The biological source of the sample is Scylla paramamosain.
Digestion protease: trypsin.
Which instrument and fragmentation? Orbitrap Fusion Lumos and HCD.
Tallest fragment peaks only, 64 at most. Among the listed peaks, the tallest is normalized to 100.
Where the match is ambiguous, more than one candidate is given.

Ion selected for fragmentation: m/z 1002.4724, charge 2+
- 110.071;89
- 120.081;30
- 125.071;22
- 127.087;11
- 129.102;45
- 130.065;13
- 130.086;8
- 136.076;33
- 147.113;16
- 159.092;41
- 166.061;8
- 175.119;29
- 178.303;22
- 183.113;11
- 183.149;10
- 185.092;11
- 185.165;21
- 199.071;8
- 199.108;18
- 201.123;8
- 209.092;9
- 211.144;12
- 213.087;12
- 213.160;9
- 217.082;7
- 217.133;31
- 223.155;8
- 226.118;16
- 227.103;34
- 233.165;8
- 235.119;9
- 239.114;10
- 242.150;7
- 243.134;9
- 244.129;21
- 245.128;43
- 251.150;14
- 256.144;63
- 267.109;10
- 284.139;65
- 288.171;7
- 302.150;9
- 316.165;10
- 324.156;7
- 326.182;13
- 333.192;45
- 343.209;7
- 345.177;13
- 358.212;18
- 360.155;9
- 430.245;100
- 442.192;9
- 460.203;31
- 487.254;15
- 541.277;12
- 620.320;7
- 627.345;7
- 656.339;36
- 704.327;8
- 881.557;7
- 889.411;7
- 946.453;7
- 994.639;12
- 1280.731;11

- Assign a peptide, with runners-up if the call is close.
  KDTDPFLEWTDPEPWK (prob. 0.99)

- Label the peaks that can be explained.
  430.245 y3, 333.192 y2, 129.102 y1-H2O, 159.092 immonium W, 656.339 y5, 227.103 b2-NH3, 460.203 b4, 120.081 immonium F, 244.129 b2, 358.212 int PFL, 226.118 b2-H2O, 147.113 y1, 487.254 int PFLE, 345.177 b3, 541.277 y4-H2O, 316.165 y2-NH3, 442.192 b4-H2O, 360.155 int DPF, 130.086 y1-NH3, 704.327 b6, 324.156 int PEP, 946.453 b8